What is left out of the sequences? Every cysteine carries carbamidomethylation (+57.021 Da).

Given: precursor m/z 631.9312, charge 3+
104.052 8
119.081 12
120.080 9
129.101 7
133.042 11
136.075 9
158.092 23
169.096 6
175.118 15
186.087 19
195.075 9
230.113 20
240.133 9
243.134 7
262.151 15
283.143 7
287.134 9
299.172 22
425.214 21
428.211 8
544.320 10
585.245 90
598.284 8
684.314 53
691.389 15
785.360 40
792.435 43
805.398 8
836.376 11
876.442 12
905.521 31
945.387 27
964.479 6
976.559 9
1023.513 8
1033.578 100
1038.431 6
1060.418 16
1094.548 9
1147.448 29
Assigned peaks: y1 +R (175.118), y2 +S (262.151), y3 +Y (425.214), y4 +C (585.245), y5 +V (684.314), y6 +T (785.360), y7 +C (945.387), y8 +D (1060.418), y9 +S (1147.448), b2 +NA (186.087), b3 +L (299.172), b4 +E (428.211), b6-H2O (598.284), a2 (158.092), int LE (243.134), Imm-M (104.052), Imm-C(cam) (133.042), Imm-Y (136.075)
Call: NALETSMSDCTVCYSR
Posterior probability: 0.99
Lower-ranked matches: none
Modified residues: only the fixed ones
Mass error: +0.8 ppm
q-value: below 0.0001
Protein: Transmembrane protein (TGME49_311230, A0A125YPQ0)
Protein positions: 3522-3537
Taxon: Toxoplasma gondii
Precursor neutral mass: 1892.772 Da
Stretches of unproven order: N1-A2, T5-M7

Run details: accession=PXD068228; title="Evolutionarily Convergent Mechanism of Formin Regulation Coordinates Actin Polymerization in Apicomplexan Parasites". Organism: Toxoplasma gondii ME49. Experimental condition: strain: ME49; extract: in-gel tryptic digest. Protease for the digest: trypsin. Instrument for these spectra: Orbitrap Eclipse.